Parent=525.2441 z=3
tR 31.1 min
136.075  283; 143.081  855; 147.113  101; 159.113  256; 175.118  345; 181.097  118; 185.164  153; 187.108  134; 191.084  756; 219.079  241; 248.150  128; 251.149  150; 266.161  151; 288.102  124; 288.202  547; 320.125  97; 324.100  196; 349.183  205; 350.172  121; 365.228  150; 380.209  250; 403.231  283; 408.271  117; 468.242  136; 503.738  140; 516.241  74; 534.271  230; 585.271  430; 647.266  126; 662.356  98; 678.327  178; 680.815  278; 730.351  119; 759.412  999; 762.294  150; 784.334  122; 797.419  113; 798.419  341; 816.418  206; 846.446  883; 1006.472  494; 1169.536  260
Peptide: SMSVYC(+57.02)SPAK(+114.04)SSR, probability 99%
Theoretical neutral mass: 1572.7025 Da
Precursor error: +5.1 ppm
Share of listed intensity explained: 57%
Backbone bonds with an ion: 8 of 12
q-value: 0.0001
Peaks accounted for: 759.412 [y6] | 846.446 [y7] | 191.084 [a2] | 1006.472 [y8] | 585.271 [y9(2+)] | 175.118 [y1] | 136.075 [immonium Y] | 1169.536 [y9] | 159.113 [int(SV-CO)] | 380.209 [y6(2+)] | 219.079 [b2] | 349.183 [y3] | 324.100 [int(YC(+57.02))] | 678.327 [y11(2+)] | 503.738 [y8(2+)] | 187.108 [int(SV)] | 288.102 [b3-H2O] | 350.172 [int(SVY)] | 662.356 [y5]

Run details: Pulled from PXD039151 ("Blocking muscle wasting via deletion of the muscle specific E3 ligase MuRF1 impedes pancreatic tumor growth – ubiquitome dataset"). Derived from Mus musculus. The digesting enzyme was trypsin. The instrument was Orbitrap Fusion Lumos, and the fragmentation method was HCD.